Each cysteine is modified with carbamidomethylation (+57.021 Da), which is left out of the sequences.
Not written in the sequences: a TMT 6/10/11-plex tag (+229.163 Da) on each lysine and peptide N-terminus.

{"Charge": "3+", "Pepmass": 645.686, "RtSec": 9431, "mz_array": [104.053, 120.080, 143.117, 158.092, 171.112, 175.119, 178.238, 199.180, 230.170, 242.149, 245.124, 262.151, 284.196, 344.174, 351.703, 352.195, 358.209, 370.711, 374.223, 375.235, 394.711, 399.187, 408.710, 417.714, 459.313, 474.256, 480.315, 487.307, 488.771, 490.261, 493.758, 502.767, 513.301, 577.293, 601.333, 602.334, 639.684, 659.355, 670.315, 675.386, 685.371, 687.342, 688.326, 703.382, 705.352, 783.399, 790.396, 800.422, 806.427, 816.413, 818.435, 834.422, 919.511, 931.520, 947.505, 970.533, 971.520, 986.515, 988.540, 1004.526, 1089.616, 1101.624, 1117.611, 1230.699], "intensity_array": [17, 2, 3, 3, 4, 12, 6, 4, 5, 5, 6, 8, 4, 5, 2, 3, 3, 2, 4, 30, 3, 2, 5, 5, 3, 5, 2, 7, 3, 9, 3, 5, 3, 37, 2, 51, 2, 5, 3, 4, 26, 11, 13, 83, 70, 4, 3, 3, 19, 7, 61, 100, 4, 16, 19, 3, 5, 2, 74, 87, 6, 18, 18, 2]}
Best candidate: GSLDTMLGLLQSDLSR
Match confidence: 0.99
Mods: only the fixed ones
Theoretical neutral mass: 1934.0346 Da
Bond coverage: 14 of 15
Protein's organism: Felis catus
Observed mass: 1934.036 Da
Order taken from the database: G1-S2
Fragment annotation: {"104.053": "imm M", "143.117": "int. LG-CO", "158.092": "y_1-NH3", "171.112": "int. LG", "175.119": "y_1", "230.170": "cleaved tag", "242.149": "int. LQ", "245.124": "y_2-NH3", "262.151": "y_2", "284.196": "int. LGL", "344.174": "y_6-H2O++", "358.209": "y_3-NH3", "374.223": "b_2", "375.235": "y_3", "459.313": "a_3", "487.307": "b_3", "490.261": "y_4", "577.293": "y_5", "602.334": "b_4", "639.684": "precursor-H2O+++", "675.386": "a_5", "685.371": "b_5-H2O", "687.342": "y_6-H2O", "688.326": "y_6-NH3", "703.382": "b_5", "705.352": "y_6", "800.422": "y_7-H2O", "806.427": "a_6", "816.413": "b_6-H2O", "818.435": "y_7", "834.422": "b_6", "919.511": "a_7", "931.520": "y_8", "947.505": "b_7", "970.533": "y_9-H2O", "971.520": "y_9-NH3", "986.515": "b_8-H2O", "988.540": "y_9", "1004.526": "b_8", "1089.616": "a_9", "1101.624": "y_10", "1117.611": "b_9", "1230.699": "b_10"}

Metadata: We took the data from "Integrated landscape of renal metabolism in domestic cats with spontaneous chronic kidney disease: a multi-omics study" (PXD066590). The sample was obtained from Felis catus. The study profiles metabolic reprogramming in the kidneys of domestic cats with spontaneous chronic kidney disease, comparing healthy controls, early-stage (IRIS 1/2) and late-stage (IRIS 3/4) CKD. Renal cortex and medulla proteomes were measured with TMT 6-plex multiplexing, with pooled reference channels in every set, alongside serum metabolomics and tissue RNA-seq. Sample details: material: kidney medulla. Proteins were cut into peptides with trypsin. Data acquired on Orbitrap Fusion Lumos.